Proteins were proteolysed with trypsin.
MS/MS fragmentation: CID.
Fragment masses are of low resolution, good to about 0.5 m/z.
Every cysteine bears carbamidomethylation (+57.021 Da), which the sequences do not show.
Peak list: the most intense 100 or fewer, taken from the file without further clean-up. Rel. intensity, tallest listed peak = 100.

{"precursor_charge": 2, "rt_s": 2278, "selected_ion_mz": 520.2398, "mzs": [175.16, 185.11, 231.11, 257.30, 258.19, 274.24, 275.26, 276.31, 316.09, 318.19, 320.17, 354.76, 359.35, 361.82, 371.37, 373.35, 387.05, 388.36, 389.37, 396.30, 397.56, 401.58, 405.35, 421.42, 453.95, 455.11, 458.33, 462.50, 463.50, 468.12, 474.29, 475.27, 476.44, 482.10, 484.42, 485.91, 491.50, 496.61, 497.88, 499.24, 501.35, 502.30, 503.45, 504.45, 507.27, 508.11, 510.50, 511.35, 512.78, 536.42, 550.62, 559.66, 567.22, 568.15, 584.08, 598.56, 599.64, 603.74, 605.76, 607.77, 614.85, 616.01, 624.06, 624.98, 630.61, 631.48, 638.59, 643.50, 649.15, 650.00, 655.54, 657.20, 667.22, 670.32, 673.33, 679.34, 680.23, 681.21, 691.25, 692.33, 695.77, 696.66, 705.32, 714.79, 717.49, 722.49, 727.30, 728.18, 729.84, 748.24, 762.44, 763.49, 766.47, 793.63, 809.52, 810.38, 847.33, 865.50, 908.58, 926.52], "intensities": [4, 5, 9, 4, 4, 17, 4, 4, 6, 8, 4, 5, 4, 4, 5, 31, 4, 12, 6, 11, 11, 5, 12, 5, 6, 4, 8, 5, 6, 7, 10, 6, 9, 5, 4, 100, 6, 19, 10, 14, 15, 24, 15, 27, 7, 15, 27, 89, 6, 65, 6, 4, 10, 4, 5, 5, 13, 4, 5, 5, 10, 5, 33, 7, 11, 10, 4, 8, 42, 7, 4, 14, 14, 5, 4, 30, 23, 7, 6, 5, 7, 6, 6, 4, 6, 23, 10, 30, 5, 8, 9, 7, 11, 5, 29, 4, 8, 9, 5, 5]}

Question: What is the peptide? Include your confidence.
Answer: DDSWYVVR - 90%

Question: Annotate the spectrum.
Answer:
y(1): 175.16
y(2): 274.24
y(3): 373.35
y(4): 536.42
y(5): 722.49
y(6): 809.52
y(6)++: 405.35
b(2): 231.11
b(3): 318.19
b(5): 667.22
b(6): 766.47
b(7): 865.50
prec-H2O++: 511.35
y(6) iso1: 810.38

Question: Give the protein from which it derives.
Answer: Transcription termination/antitermination protein NusG (nusG, Q06795), residues 73 to 80.

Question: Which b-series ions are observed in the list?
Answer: b2, b3, b5, b6 and b7.

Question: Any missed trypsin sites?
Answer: No site was missed.